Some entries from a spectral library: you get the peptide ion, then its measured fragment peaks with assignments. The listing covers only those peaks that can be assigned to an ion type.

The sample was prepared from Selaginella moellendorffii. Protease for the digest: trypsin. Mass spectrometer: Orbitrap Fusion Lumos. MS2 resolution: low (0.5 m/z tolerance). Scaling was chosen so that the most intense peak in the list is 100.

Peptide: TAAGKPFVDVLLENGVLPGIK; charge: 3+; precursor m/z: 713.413
[863.36,100] b17++
[414.39,56] y4
[806.85,40] b16++
[797.72,32] y8 or b16-H2O++
[996.98,27] b20++
[527.47,26] y5
[1099.78,24] b11
[671.61,24] b13++
[607.22,22] b12++
[757.27,19] b15++
[926.68,19] y9
[683.58,18] y7
[986.80,13] b10
[1100.81,13] b11 M+1
[415.35,12] y4 M+1
[550.47,11] b11++
[987.98,10] b10 M+1
[626.58,9] y6
[1039.89,8] y10
[494.07,7] b10++
[528.54,7] y5 M+1
[684.66,7] y7 M+1
[1040.85,5] y10 M+1
[429.39,5] b5
ID confidence: very high

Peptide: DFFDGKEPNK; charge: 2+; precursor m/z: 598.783
[589.71,100] precursor-H2O++
[467.94,90] y8++
[541.50,83] y9++
[787.56,59] y7
[672.55,47] y6
[934.69,40] y8
[839.54,39] b7
[935.76,25] y8 M+1
[358.30,25] y3
[788.56,24] y7 M+1
[917.60,17] y8-NH3
[840.51,17] b7 M+1
[263.20,17] b2
[1050.72,17] b9
[673.58,16] y6 M+1
[821.61,13] b7-H2O
[487.30,12] y4
[710.48,10] b6
[1051.61,8] b9 M+1
ID confidence: very high